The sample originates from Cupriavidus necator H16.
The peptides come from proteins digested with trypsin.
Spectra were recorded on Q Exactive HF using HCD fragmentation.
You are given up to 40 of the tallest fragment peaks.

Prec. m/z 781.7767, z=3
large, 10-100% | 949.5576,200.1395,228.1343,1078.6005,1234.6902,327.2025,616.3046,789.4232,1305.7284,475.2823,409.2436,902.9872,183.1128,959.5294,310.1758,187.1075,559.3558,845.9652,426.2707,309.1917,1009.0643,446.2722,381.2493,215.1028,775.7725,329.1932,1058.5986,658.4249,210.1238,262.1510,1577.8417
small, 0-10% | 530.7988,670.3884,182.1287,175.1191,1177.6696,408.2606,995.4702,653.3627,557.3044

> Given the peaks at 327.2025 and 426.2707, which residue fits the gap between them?
Measured gap 99.0682 versus residue mass 99.0684: a match to valine (V).

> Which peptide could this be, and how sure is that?
- QVVVLNLGSQAGVEPGHVLALSR [near certain, 99%]

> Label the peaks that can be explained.
949.5576 → y9
200.1395 → a2
228.1343 → b2
1078.6005 → y10
1234.6902 → y12
327.2025 → b3
789.4232 → y16^2
1305.7284 → y13
475.2823 → y9^2
409.2436 → b4-NH3
902.9872 → y18^2
959.5294 → y19^2
310.1758 → b3-NH3
559.3558 → y5
845.9652 → y17^2
426.2707 → b4
309.1917 → b3-H2O
1009.0643 → y20^2
446.2722 → y4
775.7725 → prec-H2O^3
1058.5986 → y21^2
658.4249 → y6
210.1238 → b2-H2O
262.1510 → y2
1577.8417 → y16
530.7988 → y10-H2O^2
175.1191 → y1
1177.6696 → y11
408.2606 → b4-H2O
653.3627 → y13^2

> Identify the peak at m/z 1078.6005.
m/z 1078.6005 is identified as y10, representing the last 10 residues (EPGHVLALSR), charge 1+.

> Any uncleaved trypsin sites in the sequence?
No, none.